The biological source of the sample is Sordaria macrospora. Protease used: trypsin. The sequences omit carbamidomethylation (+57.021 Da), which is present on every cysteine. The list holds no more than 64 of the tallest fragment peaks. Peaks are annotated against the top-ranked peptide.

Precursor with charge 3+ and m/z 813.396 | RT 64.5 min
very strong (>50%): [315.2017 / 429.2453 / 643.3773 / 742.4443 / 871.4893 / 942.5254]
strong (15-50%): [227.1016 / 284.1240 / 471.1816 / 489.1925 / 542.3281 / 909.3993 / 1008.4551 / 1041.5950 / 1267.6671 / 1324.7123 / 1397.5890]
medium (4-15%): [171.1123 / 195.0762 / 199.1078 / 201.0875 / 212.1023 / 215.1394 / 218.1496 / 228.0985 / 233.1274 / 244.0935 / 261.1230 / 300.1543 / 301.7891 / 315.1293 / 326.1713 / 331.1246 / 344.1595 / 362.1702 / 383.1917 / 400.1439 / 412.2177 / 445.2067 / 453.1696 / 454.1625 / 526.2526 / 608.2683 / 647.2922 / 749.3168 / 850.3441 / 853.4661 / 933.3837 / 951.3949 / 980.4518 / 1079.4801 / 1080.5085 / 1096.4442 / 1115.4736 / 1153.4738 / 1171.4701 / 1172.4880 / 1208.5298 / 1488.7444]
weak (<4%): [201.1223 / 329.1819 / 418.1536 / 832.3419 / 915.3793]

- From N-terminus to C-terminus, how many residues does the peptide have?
  Its length is 24 residues.

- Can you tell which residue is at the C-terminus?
  Lysine, written K.

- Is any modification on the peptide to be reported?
  No modification to report.

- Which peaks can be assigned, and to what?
  218.1496 y2 +AK, 315.2017 y3 +P, 429.2453 y4 +N, 542.3281 y5 +I, 643.3773 y6 +T, 742.4443 y7 +V, 871.4893 y8 +E, 942.5254 y9 +A, 1041.5950 y10 +V, 1324.7123 y13 +GPE, 244.0935 b3 +AGD, 331.1246 b4 +S, 418.1536 b5 +S, 489.1925 b6 +A, 749.3168 b8 +PY, 850.3441 b9 +T, 951.3949 b10 +T, 1397.5890 b14, 201.1223 y2-NH3, 412.2177 y4-NH3, 853.4661 y8-H2O, 400.1439 b5-H2O, 471.1816 b6-H2O, 832.3419 b9-H2O, 933.3837 b10-H2O, 1096.4442 b11-H2O, 1153.4738 b12-H2O, 171.1123 int VA, 199.1078 int PE-CO, 201.0875 int AE, 212.1023 int NP, 215.1394 int TI, 227.1016 int PE, 233.1274 int PY-CO, 261.1230 int PY, 284.1240 int GPE, 300.1543 int EVA, 326.1713 int PEV, 329.1819 int TIN, 344.1595 int PYT-H2O, 362.1702 int PYT, 383.1917 int GPEV, 526.2526 int PEVAE

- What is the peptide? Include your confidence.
  1. AGDSSAPYTTYGPEVAEVTINPAK, 0.99

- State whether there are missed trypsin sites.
  There are none.

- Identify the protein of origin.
  Elongation factor 1-beta (SMACR_07431, A0A8S8ZQ80), residues 71 to 94.